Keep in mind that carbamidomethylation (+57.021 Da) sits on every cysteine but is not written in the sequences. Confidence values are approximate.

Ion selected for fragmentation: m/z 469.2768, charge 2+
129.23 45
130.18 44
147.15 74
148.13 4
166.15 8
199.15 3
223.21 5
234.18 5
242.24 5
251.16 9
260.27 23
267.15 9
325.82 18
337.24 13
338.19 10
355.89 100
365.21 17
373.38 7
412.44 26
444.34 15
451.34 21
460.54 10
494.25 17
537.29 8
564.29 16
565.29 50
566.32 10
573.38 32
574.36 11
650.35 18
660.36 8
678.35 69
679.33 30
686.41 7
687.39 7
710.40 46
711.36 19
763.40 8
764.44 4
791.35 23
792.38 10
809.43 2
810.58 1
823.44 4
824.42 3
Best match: GGIHEALLK
Confidence: 0.99
Lower-ranked matches: n/a
Calculated monoisotopic mass: 936.5393 Da
Share of listed intensity explained: 75%
Precursor neutral mass: 936.539 Da
Residues whose order the peaks leave open: none
Interpreted peaks: 355.89 = y6 2+; 147.15 = y1; 678.35 = b7; 565.29 = b6; 710.40 = y6; 573.38 = y5; 679.33 = b7 iso1; 412.44 = y7 2+; 260.27 = y2; 791.35 = b8; 711.36 = y6 iso1; 650.35 = a7; 494.25 = b5; 365.21 = b4; 444.34 = y4; 337.24 = a4; 574.36 = y5 iso1; 460.54 = prec-H2O 2+; 566.32 = b6 iso1; 792.38 = b8 iso1; 537.29 = a6; 763.40 = a8; 660.36 = b7-H2O; 373.38 = y3; 242.24 = y2-H2O; 823.44 = y7

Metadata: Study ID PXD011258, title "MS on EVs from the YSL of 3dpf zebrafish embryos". The sample was prepared from Danio rerio. Sample conditions: material: extracellular vesicles. Cleavage enzyme: trypsin. Fragmentation was carried out by HCD, with LTQ Orbitrap as the instrument. Fragments were measured at unit resolution, so match them within 0.5 m/z.